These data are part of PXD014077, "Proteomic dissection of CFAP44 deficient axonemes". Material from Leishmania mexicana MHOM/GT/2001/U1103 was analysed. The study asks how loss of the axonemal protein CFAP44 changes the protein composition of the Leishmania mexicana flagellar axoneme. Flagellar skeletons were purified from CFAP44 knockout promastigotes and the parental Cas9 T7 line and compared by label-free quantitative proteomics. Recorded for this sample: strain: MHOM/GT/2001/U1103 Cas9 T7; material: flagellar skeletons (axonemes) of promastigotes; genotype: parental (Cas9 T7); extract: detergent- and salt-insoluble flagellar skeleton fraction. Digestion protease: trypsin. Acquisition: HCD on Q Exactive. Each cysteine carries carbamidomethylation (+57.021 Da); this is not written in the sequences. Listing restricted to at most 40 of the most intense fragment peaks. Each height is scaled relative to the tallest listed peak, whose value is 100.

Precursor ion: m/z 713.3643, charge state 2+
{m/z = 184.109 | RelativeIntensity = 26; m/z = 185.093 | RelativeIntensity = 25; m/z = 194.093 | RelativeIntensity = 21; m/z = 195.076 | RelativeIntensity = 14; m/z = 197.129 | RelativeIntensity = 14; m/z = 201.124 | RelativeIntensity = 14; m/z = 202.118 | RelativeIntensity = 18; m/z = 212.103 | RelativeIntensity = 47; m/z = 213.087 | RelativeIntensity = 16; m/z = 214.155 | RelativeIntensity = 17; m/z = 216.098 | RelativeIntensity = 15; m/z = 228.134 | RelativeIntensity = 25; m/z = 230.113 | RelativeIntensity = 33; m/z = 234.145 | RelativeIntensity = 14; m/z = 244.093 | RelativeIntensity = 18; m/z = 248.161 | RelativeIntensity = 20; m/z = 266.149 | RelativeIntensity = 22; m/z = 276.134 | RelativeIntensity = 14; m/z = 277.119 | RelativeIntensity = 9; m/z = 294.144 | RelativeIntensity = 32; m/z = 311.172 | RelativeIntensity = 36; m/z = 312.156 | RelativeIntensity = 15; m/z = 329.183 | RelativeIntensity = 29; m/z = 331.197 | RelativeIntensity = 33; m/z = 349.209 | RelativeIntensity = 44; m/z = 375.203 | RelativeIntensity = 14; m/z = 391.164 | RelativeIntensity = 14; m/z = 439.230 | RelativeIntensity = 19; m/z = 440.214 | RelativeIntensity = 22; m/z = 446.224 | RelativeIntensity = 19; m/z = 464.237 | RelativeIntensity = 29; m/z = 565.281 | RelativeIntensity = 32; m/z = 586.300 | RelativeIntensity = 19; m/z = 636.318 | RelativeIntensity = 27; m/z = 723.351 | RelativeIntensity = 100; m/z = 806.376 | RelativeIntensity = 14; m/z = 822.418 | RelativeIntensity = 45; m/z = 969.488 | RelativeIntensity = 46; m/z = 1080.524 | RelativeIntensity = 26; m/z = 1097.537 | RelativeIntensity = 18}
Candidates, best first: {"QTVQFVSATDTTK": "99%"}
Explained intensity: 75%; Cleavages seen: 10 of 12; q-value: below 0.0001; Protein's organism: Leishmania mexicana; Measured neutral mass: 1424.714 Da; Residues the ladder does not order: Q1-T2, T12-K13
Marked peaks:
248.161	y2
349.209	y3
464.237	y4
565.281	y5
636.318	y6
723.351	y7
822.418	y8
969.488	y9
1097.537	y10
230.113	b2
329.183	b3
331.197	y3-H2O
446.224	y4-H2O
1080.524	y10-NH3
212.103	b2-H2O
213.087	b2-NH3
311.172	b3-H2O
312.156	b3-NH3
439.230	b4-H2O
440.214	b4-NH3
586.300	b5-H2O
202.118	a2
201.124	int(TV)
228.134	int(VQ)
276.134	int(QF)
375.203	int(VQF)